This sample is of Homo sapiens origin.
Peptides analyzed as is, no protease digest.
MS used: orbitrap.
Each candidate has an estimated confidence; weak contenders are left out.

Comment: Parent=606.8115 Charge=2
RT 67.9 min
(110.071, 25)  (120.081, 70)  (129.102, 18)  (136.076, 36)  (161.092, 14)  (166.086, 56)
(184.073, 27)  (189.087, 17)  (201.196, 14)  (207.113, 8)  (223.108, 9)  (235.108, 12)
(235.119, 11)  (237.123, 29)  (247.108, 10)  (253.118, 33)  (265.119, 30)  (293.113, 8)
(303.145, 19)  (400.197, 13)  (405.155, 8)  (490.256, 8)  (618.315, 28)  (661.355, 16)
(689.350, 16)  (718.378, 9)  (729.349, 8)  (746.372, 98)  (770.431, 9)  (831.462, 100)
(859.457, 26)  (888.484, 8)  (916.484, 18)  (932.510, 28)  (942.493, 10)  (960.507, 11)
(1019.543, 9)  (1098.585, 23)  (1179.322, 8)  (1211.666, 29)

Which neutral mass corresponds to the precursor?
The m/z less the proton mass (1.00728), all multiplied by 2, is 1211.608 Da.

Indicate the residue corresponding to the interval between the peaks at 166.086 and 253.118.
The peaks are 87.032 apart, matching serine (S) with residue mass 87.032.

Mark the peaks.
F immonium at 120.081; TS-CO internal at 161.092; y1+ at 166.086; TS internal at 189.087; y2-H2O+ at 235.108; y2+ at 253.118; b3+ at 490.256; b4+ at 618.315; a5+ at 661.355; b5+ at 689.350; a6+ at 718.378; b6-NH3+ at 729.349; b6+ at 746.372; a7+ at 831.462; b7+ at 859.457; a8+ at 932.510; b8-H2O+ at 942.493; b8+ at 960.507

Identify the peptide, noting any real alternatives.
#1 RWFQAGITSF, secure

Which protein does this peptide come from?
Polyserase-2 (PRSS36, Q5K4E3), residues 254 to 263.

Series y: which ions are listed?
y1 and y2.

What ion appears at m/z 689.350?
Peak m/z 689.350 -> b5+: the first 5 residues (RWFQA), charge 1+.

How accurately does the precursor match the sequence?
Calculated m/z 606.8116 implies an error of -0.2 ppm.